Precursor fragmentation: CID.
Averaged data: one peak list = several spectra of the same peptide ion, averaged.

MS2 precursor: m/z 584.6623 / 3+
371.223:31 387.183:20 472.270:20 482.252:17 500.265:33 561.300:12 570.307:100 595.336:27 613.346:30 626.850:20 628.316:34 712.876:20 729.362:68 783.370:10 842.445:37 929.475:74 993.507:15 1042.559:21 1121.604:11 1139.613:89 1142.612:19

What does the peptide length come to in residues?
The peptide has 16 residues.

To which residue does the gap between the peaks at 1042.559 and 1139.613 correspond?
That is a gap of 97.054, so it matches proline (P) (residue mass 97.053).

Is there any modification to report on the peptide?
Yes, specifically carbamidomethylation on C12.

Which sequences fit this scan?
#1 LTLGDIPLSLTC[Carbamidomethyl]ALHK	0.99

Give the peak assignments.
int. TLGD (387.183), a5 (472.270), b5-H2O (482.252), b5 (500.265), y10-H2O++ (561.300), y10++ (570.307), b6-H2O (595.336), b6 (613.346), y11++ (626.850), y5 (628.316), y13++ (712.876), y6 (729.362), y7 (842.445), y8 (929.475), y9 (1042.559), y10-H2O (1121.604), y10 (1139.613)

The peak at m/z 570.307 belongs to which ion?
The m/z 570.307 peak is y10++, meaning the last 10 residues (PLSLTCALHK), charge 2+.

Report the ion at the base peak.
You are looking at y10++ at m/z 570.307, which corresponds to the last 10 residues (PLSLTCALHK), charge 2+.

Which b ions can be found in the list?
b5 and b6.

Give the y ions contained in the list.
y5, y6, y7, y8, y9, y10, y11 and y13.